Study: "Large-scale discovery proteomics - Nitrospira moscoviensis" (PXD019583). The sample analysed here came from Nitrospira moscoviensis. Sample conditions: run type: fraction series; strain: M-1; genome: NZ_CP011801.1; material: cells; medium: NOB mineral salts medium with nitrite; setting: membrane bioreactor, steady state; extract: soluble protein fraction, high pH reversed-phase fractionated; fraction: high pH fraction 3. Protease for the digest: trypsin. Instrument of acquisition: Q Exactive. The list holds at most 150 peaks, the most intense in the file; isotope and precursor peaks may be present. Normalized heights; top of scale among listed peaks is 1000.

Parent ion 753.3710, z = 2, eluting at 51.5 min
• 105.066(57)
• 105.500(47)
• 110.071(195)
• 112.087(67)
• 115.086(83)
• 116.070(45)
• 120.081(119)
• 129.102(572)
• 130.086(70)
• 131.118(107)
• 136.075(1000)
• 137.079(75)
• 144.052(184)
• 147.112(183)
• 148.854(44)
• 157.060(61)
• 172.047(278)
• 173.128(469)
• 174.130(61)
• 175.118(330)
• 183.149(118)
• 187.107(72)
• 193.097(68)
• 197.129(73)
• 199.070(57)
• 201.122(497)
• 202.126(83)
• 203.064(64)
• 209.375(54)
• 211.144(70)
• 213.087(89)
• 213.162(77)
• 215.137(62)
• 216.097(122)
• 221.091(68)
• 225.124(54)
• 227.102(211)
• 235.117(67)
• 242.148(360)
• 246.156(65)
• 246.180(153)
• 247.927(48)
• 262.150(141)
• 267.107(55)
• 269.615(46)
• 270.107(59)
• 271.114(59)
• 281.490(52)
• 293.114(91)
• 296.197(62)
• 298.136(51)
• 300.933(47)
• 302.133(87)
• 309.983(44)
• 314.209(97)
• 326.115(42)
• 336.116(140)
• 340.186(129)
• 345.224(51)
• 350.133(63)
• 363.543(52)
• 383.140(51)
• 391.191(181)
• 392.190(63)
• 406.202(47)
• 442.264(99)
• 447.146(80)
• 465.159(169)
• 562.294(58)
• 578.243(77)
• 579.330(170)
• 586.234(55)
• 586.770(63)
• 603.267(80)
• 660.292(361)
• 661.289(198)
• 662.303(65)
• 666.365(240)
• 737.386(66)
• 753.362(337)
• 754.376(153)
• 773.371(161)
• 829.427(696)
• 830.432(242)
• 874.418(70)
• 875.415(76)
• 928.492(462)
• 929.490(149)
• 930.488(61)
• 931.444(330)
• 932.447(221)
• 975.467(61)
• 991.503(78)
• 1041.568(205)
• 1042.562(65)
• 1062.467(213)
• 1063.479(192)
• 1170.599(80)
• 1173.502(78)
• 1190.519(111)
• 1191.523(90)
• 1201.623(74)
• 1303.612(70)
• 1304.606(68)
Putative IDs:
1. DGYELVYSPHVAR 99%
Mods: none | Elemental formula: C68H100N18O21 | Mass error: -2.4 ppm | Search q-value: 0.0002 | Protein: Threonine--tRNA ligase (thrS, A0A0K2G831) | Species: Nitrospira moscoviensis | Measured neutral mass: 1504.727 Da
Fragment annotation: {"110.071": "Imm-H", "112.087": "Imm-R-NH3", "136.075": "Imm-Y", "137.079": "Imm-Y 13C", "175.118": "y1", "246.156": "y2", "336.116": "b3", "345.224": "y3", "350.133": "GYE internal", "447.146": "b4-H2O", "465.159": "b4", "578.243": "b5", "579.330": "y5", "666.365": "y6", "829.427": "y7", "830.432": "y7 13C", "928.492": "y8", "929.490": "y8 13C", "930.488": "y8 13C2", "1041.568": "y9"}
Likely also present: TVIQMGTIGPDESR/2 at m/z 752.37, with b2 201.122, y2 262.150, y3 391.191, b4 442.264, y5 603.267, y6 660.292, y7 773.371, y8 874.418, y9 931.444